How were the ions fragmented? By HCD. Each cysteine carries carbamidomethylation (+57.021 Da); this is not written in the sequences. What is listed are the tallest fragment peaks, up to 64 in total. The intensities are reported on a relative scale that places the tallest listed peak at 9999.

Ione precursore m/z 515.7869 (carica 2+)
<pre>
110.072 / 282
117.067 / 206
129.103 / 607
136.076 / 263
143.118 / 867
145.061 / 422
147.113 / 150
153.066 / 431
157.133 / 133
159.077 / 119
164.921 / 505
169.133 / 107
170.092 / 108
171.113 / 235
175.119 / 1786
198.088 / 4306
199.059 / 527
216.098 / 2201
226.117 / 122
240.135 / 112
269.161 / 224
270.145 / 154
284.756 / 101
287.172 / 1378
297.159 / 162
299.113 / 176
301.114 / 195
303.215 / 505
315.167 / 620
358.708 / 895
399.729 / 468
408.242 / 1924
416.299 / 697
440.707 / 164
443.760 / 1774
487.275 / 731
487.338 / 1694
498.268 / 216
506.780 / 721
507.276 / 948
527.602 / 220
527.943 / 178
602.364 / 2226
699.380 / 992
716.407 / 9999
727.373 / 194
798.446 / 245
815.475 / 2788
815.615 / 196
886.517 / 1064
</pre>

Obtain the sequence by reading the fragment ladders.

Converting the precursor at m/z 515.7869 (2+) to neutral mass gives 1029.559 Da.

y series from the C-terminal end, starting value H2O + H+ (19.018):
y1 175.119: +156.101 = R
y2 303.215: +128.096 = K
y3 416.299: +113.084 = L/I
y4 487.338: +71.039 = A
y5 602.364: +115.026 = D
y6 716.407: +114.043 = N
y7 815.475: +99.068 = V
y8 886.517: +71.042 = A
End of the y ladder to MH+: 144.05 = tentatively G + S, order unknown

With a proton (1.007) as the starting point, the b ladder from the N-terminus reads:
b2 145.061: +144.054 = tentatively G + S, order unknown
b3 216.098: +71.037 = A
b4 315.167: +99.069 = V

These steps get as far as [144.054]AVNDALKR, leaving the gaps open. L stands for leucine or isoleucine, which have the same mass.

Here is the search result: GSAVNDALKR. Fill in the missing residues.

144.054 Da is GS, whose residues add up to 144.053.
The whole peptide comes to 1029.557 Da, against 1029.559 measured.

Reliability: very high
Ions assigned: 175.12 y1+; 303.22 y2+; 416.30 y3+; 487.34 y4+; 602.36 y5+; 716.41 y6+; 358.71 y6++; 815.48 y7+; 408.24 y7++; 886.52 y8+; 443.76 y8++; 487.28 y9++; 145.06 b2+; 216.10 b3+; 315.17 b4+; 699.38 y6-NH3+; 798.45 y7-NH3+; 399.73 y7-NH3++; 198.09 b3-H2O+; 297.16 b4-H2O+; 117.07 a2+; 287.17 a4+; 506.78 parent-H2O++; 507.28 parent-NH3++; 143.12 internal AV-CO; 159.08 internal SA; 171.11 internal AV; 301.11 internal NDA